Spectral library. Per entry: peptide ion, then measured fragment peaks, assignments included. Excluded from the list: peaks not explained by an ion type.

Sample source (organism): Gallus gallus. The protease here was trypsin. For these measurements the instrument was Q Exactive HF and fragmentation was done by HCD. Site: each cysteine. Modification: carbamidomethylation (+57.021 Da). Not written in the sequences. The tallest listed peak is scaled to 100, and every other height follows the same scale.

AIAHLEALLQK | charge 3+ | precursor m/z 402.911
129.102	66	y1-H2O
130.086	32	y1-NH3
147.113	51	y1
157.133	100	a2
185.128	14	b2
257.161	9	y2-H2O
258.144	17	y2-NH3
275.172	10	y2
314.168	7	int LEA
322.188	14	int IAH
388.257	9	y3
435.269	6	int IAHL
451.227	7	int AHLE
506.311	12	b5
572.370	5	y5
635.351	14	b6
701.417	7	y6
706.398	7	b7
814.502	10	y7
Posterior probability: 99%

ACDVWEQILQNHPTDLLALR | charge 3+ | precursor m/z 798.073
159.092	31	imm(W)
175.119	36	y1
204.080	19	a2
232.075	47	b2
288.203	9	y2
347.102	100	b3
371.191	8	int EQI
375.132	9	int CDV
418.176	20	a4
444.188	20	int WEQ
446.171	13	b4
585.410	23	y5
898.537	83	y8
1035.596	24	y9
1149.638	25	y10
1277.694	18	y11
1390.782	19	y12
Posterior probability: 99%

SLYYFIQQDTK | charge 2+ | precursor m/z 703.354
120.081	14	imm(F)
129.102	9	y1-H2O
130.086	3	y1-NH3
136.076	100	imm(Y)
147.113	5	y1
173.128	51	a2
201.123	25	b2
230.150	1	y2-H2O
233.166	4	int FI-CO
242.150	3	int IQ
248.160	7	y2
249.159	4	int LY-CO
257.126	2	int QQ
261.159	2	int FI
277.154	2	int LY
283.143	3	int YF-CO
299.139	14	int YY-CO
311.139	3	int YF
327.133	6	int YY
346.174	2	b3-H2O
363.188	3	y3
364.187	7	b3
372.151	2	int QQD
389.219	2	int FIQ
473.233	2	y4-H2O
491.247	5	y4
527.251	1	b4
601.291	2	y5-H2O
602.280	5	y5-NH3
619.308	6	y5
732.392	8	y6
879.451	11	y7
1042.524	6	y8
1205.585	3	y9
Posterior probability: 99%

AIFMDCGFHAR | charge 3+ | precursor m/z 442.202
120.081	100	imm(F)
133.043	6	imm(C(cam))
157.133	86	a2
175.119	16	y1
185.129	14	b2
209.102	2	int HA
219.080	2	int MD-CO
233.165	5	int IF-CO
246.156	10	y2
247.075	3	int MD
248.070	2	int DC-CO
251.122	29	int FM-CO
261.159	2	int IF
276.065	2	int DC
279.117	4	int FM
366.190	3	y3-NH3
374.172	3	y6^2
383.216	10	y3
394.143	3	int FMD
530.283	6	y4
570.277	2	y5-NH3
587.306	22	y5
730.310	3	y6-NH3
747.336	25	y6
845.340	4	y7-NH3
862.363	43	y7
993.403	10	y8
Posterior probability: 99%